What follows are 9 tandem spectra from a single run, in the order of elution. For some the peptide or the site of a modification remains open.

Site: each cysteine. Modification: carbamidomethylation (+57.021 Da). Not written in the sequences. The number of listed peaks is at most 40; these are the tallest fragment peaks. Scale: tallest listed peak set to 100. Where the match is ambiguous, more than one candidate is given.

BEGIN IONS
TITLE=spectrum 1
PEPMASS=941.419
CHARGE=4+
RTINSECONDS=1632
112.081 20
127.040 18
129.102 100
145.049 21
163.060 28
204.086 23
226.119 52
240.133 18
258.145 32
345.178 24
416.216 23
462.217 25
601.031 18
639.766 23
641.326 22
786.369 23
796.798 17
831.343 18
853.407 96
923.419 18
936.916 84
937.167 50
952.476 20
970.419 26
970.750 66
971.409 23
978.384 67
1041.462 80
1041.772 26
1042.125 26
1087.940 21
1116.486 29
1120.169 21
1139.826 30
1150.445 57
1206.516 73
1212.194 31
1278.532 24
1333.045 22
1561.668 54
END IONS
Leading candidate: KTDAPQPDVKEEEEEKEEEKDKGDEEEEGEEK selected as M+1
Assignment confidence: highly likely, 90%
Monoisotopic mass: 3760.6447 Da
Backbone bonds with an ion: 9 of 31
Fragment ions: 462.217: y4; 978.384: y8; 1150.445: y10; 1278.532: y11; 639.766: y11^2; 970.419: y24^3; 1139.826: y29^3; 345.178: b3; 416.216: b4; 641.326: b6; 853.407: b8; 952.476: b9; 129.102: y1-18; 258.145: y2-18; 831.343: y7-18; 1333.045: y22-17^2; 936.916: precursor-17^4; 226.119: int PQ; 937.167: precursor-17^4 isotope; 970.750: y24^3 isotope

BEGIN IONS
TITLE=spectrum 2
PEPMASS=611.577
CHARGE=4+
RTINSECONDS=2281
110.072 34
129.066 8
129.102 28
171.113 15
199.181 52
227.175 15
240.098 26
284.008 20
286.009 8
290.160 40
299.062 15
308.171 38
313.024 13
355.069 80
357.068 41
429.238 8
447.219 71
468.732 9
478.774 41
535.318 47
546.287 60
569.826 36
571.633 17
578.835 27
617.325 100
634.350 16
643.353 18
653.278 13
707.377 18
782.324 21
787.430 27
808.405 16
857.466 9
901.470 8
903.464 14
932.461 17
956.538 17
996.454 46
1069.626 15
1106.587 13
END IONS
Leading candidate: GLHPRPQAVLSEQQNGLAVGGGEK selected as M+1
Assignment confidence: highly likely, 90%
Monoisotopic mass: 2441.2775 Da
Backbone bonds with an ion: 14 of 23
Fragment ions: 447.219: y5; 546.287: y6; 617.325: y7; 787.430: y9; 901.470: y10; 171.113: b2; 308.171: b3; 857.466: b8; 429.238: b8^2; 956.538: b9; 478.774: b9^2; 1069.626: b10; 535.318: b10^2; 578.835: b11^2; 643.353: b12^2; 707.377: b13^2; 571.633: b16^3; 129.102: y1-18; 290.160: b3-18; 569.826: b11-18^2; 634.350: b12-18^2; 110.072: immonium H

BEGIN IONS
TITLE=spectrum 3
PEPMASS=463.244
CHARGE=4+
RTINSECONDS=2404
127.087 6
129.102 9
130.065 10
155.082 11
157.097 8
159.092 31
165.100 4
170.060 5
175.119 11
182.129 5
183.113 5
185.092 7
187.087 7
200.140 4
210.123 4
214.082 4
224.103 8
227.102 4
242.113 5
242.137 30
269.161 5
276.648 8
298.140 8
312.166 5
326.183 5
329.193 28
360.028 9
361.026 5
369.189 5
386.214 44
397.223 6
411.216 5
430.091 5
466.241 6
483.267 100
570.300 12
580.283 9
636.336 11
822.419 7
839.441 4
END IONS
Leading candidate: QVKPEAWLSSGPSPGPGR
Assignment confidence: highly likely, 90%
Monoisotopic mass: 1848.9482 Da
Backbone bonds with an ion: 6 of 17
Fragment ions: 175.119: y1; 329.193: y3; 165.100: y3^2; 386.214: y4; 483.267: y5; 242.137: y5^2; 570.300: y6; 839.441: b7; 312.166: y3-17; 369.189: y4-17; 466.241: y5-17; 276.648: y6-18^2; 210.123: b2-18; 636.336: b6-17; 822.419: b7-17; 411.216: b7-18^2; 200.140: a2; 127.087: int GP-28; 155.082: int GP; 157.097: int PS-28; 185.092: int PS; 224.103: int SGP-18; 227.102: int PE; 242.113: int SGP; 298.140: int PEA; 159.092: immonium W

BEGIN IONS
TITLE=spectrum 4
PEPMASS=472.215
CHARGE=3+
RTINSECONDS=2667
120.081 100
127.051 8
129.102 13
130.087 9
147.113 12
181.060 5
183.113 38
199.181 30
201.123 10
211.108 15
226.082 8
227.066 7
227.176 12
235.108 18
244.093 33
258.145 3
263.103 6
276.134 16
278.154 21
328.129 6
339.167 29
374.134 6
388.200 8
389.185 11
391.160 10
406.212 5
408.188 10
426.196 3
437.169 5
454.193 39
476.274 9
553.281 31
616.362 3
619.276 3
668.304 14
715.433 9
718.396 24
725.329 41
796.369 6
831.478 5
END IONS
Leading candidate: EVQDFAGDFQMK
Assignment confidence: almost certain, 99%
Monoisotopic mass: 1413.6235 Da
Backbone bonds with an ion: 7 of 11
Fragment ions: 147.113: y1; 278.154: y2; 406.212: y3; 553.281: y4; 668.304: y5; 725.329: y6; 796.369: y7; 619.276: b5; 129.102: y1-18; 130.087: y1-17; 388.200: y3-18; 389.185: y3-17; 211.108: b2-18; 339.167: b3-18; 454.193: b4-18; 201.123: a2; 235.108: int DF-28; 244.093: int QD; 263.103: int DF; 276.134: int FQ; 391.160: int QDF; 120.081: immonium F

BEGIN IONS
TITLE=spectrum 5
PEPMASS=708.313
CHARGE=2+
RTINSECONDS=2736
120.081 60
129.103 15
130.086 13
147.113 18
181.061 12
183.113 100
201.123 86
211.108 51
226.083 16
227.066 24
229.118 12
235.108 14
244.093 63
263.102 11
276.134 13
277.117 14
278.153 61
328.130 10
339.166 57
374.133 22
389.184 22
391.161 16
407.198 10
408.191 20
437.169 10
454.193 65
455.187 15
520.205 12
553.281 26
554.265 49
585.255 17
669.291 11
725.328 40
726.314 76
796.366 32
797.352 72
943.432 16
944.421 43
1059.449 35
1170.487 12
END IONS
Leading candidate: EVQDFAGDFQ[+0.9840]MK
Assignment confidence: almost certain, 99%
Monoisotopic mass: 1414.6075 Da
Backbone bonds with an ion: 10 of 11
Fragment ions: 147.113: y1; 278.153: y2; 407.198: y3; 554.265: y4; 669.291: y5; 726.314: y6; 797.352: y7; 944.421: y8; 1059.449: y9; 229.118: b2; 129.103: y1-18; 130.086: y1-17; 389.184: y3-18; 1170.487: y10-17; 585.255: y10-18^2; 211.108: b2-18; 339.166: b3-18; 454.193: b4-18; 201.123: a2; 235.108: int DF-28; 244.093: int QD; 263.102: int DF; 276.134: int FAG; 277.117: int FQ[+0.9840]; 391.161: int QDF; 120.081: immonium F

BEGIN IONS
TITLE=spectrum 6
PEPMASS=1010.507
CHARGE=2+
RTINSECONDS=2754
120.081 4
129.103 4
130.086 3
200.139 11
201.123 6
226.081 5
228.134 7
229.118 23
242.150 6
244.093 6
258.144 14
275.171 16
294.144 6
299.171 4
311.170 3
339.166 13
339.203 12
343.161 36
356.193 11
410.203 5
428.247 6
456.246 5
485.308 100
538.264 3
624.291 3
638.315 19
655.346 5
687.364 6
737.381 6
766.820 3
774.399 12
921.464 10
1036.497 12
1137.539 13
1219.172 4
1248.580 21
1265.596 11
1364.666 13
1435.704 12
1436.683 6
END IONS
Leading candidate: VENLQAVQTDFSSDPLQK selected as M+1
Assignment confidence: highly likely, 90%
Monoisotopic mass: 2017.9956 Da
Backbone bonds with an ion: 13 of 17
Fragment ions: 275.171: y2; 485.308: y4; 687.364: y6; 774.399: y7; 921.464: y8; 1036.497: y9; 1137.539: y10; 1265.596: y11; 1364.666: y12; 1435.704: y13; 229.118: b2; 343.161: b3; 456.246: b4; 655.346: b6; 129.103: y1-18; 130.086: y1-17; 258.144: y2-17; 1248.580: y11-17; 624.291: y11-18^2; 638.315: b6-17; 737.381: b7-17; 201.123: a2; 428.247: a4; 200.139: int NL-28; 226.081: int EN-18; 228.134: int NL; 242.150: int LQ; 244.093: int EN; 299.171: int QAV; 339.203: int PLQ; 356.193: int NLQ; 120.081: immonium F

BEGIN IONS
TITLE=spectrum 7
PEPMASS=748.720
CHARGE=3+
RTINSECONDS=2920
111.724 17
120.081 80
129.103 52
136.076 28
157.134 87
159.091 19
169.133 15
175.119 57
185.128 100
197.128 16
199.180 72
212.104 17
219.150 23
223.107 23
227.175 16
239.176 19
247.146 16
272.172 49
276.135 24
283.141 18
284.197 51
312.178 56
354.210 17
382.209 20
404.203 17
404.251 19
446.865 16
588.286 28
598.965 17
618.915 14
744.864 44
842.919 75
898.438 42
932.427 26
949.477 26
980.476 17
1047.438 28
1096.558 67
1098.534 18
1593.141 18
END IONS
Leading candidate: ALVFQPVAELKDQTDFEHR selected as M+1
Assignment confidence: highly likely, 90%
Monoisotopic mass: 2242.1382 Da
Backbone bonds with an ion: 9 of 18
Fragment ions: 175.119: y1; 312.178: y2; 588.286: y4; 932.427: y7; 1047.438: y8; 744.864: y12^2; 842.919: y14^2; 980.476: y16^2; 185.128: b2; 284.197: b3; 898.438: y15-17^2; 157.134: a2; 169.133: int PV-28; 197.128: int PV; 219.150: int VF-28; 247.146: int VF; 276.135: int FQ; 120.081: immonium F

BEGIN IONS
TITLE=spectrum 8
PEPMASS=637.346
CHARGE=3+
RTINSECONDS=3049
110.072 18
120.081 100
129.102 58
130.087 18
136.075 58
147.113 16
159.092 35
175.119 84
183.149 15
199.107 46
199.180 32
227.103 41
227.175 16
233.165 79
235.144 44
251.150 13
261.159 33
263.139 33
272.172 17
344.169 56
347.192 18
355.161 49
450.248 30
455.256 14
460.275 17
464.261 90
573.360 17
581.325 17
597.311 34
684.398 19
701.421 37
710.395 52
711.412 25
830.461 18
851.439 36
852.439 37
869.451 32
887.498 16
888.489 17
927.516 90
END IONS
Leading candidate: FLLHQETLPEQLLAEK selected as M+1
Assignment confidence: more likely than not, 75%
Lower-ranked matches: FLLHQ[+0.9840]ETLPEQLLAEK, less likely, 15%
Either deamidation, or the instrument picked a heavier isotope.
Fragment ions (first sequence): 147.113: y1; 347.192: y3; 460.275: y4; 573.360: y5; 701.421: y6; 830.461: y7; 927.516: y8; 464.261: y8^2; 261.159: b2; 869.451: b7; 129.102: y1-18; 130.087: y1-17; 684.398: y6-17; 455.256: y8-18^2; 851.439: b7-18; 233.165: a2; 199.107: int PE-28; 199.180: int LL-28; 227.103: int PE; 227.175: int LL; 251.150: int LH; 355.161: int PEQ; 581.325: int PEQLL; 110.072: immonium H; 120.081: immonium F; 852.439: b7-18 isotope

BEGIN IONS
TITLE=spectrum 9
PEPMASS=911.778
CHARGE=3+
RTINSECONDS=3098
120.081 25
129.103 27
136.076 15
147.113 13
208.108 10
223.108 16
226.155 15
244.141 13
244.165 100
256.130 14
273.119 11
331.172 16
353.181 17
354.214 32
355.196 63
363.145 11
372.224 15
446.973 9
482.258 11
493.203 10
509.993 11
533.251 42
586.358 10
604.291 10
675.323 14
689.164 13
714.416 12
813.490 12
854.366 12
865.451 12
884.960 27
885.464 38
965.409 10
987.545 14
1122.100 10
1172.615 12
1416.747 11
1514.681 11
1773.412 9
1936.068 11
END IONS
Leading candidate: NASGQSWFSPPASPFGQSSVQTIQPK
Assignment confidence: highly likely, 90%
Monoisotopic mass: 2732.3194 Da
Backbone bonds with an ion: 11 of 25
Fragment ions: 147.113: y1; 244.165: y2; 372.224: y3; 586.358: y5; 714.416: y6; 813.490: y7; 987.545: y9; 1172.615: y11; 1416.747: y13; 884.960: y17^2; 273.119: b3; 965.409: b9; 129.103: y1-18; 226.155: y2-18; 354.214: y3-18; 355.196: y3-17; 256.130: int PAS; 353.181: int SPPA; 120.081: immonium F; 885.464: y17^2 isotope

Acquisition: The biological material was derived from Homo sapiens. Protease used: trypsin. Acquired with HCD fragmentation.